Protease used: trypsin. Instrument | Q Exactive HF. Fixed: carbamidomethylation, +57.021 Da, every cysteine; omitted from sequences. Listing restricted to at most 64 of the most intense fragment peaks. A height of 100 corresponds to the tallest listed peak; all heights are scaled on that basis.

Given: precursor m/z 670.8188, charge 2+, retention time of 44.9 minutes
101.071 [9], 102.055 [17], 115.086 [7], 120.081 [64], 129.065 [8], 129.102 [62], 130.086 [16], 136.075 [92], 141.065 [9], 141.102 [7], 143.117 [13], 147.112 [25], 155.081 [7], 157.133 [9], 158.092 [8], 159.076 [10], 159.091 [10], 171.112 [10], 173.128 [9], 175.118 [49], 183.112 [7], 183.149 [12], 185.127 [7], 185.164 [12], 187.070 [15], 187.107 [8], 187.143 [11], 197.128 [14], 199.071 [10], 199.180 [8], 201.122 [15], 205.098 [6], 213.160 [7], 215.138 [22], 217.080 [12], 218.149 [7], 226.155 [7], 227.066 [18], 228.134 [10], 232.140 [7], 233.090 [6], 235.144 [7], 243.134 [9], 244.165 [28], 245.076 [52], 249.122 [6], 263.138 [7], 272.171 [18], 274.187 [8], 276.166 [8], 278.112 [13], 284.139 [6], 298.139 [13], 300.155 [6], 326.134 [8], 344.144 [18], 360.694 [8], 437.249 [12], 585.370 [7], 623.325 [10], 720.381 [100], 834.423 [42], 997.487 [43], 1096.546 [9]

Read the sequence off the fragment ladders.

Precursor: m/z 670.8188; charge: 2+; neutral mass: 1339.623 Da.

y ladder (C-terminus first), start = water + proton (19.018):
y1 175.118: +156.100 = R
y2 274.187: +99.069 = V
y3 437.249: +163.062 = Y
y4 623.325: +186.076 = W
y5 720.381: +97.056 = P
y6 834.423: +114.042 = N
y7 997.487: +163.064 = Y
y8 1096.546: +99.059 = V
Spacing between the final y ion and MH+: 244.08 = a gap, perhaps D + E, or M(+15.99) + P

The b ladder begins at 1.007 (a proton) and is read from the N-terminus:
b2 245.076: +244.069 = a gap, perhaps D + E, or M(+15.99) + P
b3 344.144: +99.068 = V

What the steps support is <gap 244.069>VYNPWYVR; they leave the rest open.

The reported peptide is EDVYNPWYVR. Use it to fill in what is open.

The gap of 244.069 is ED, calculated 244.070.
Peptide mass: 1339.620 Da (calculated).

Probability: 99%
Fragment assignments: y5 720.381, immonium Y 136.075, b2 245.076, y1 175.118, y7 997.487, y6 834.423, b3 344.144, b2-H2O 227.066, a1 102.055, YN internal 278.112, y3 437.249, a2 217.080, immonium W 159.091, y4 623.325, y8 1096.546, y5²⁺ 360.694, y2 274.187, y1-NH3 158.092, b3-H2O 326.134, VY-CO internal 235.144, VY internal 263.138, PW internal 284.139